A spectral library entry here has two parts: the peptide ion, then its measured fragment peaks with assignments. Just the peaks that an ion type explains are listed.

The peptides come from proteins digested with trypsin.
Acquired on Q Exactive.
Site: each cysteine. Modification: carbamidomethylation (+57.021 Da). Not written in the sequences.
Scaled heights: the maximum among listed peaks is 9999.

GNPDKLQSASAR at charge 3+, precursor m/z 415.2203
101.07  1446 (Imm-Q), 144.08  657 (a(2))
155.05  6562 (b(2)-NH3), 158.09  1259 (y(1)-NH3)
172.07  3922 (b(2)), 175.12  6536 (y(1))
316.16  1122 (y(3)-NH3), 333.19  5043 (y(3))
341.18  2924 (int PDK), 404.23  4115 (y(4))
430.75  943 (y(8)²⁺), 454.27  1720 (int PDKL)
491.26  9824 (y(5)), 602.29  1359 (y(6)-NH3)
619.32  9999 (y(6)), 732.40  9307 (y(7))
Match probability: 99%